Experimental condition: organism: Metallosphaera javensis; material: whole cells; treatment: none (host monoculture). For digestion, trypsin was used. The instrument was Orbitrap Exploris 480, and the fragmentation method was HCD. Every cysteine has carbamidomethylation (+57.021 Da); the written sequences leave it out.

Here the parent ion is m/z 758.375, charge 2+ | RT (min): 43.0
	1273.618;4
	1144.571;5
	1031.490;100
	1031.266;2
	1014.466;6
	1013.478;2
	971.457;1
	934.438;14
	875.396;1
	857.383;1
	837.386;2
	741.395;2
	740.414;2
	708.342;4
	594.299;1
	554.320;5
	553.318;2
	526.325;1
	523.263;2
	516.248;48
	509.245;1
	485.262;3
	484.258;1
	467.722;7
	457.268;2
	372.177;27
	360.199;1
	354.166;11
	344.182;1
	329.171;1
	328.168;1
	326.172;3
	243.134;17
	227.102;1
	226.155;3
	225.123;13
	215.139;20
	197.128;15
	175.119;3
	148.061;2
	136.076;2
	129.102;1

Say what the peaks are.
1031.490,y9
516.248,y9²⁺
372.177,b3
215.139,a2
243.134,b2
934.438,y8
225.123,b2-H2O
354.166,b3-H2O
467.722,y8²⁺
1014.466,y9-NH3
1144.571,y10
708.342,y6
1273.618,y11
485.262,b4
175.119,y1
837.386,y7
1013.478,y9-H2O
457.268,a4
523.263,y4
136.076,imm Y
227.102,int(PE)
594.299,y5
360.199,y3
344.182,a3

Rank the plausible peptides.
EIEIPPENAYGQR, very strong, 99%

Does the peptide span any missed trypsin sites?
Zero missed sites.

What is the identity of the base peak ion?
m/z 1031.490 is due to y9, that is, the last 9 residues (PPENAYGQR), charge 1+.

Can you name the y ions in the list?
y1, y3, y4, y5, y6, y7, y8, y9, y10 and y11.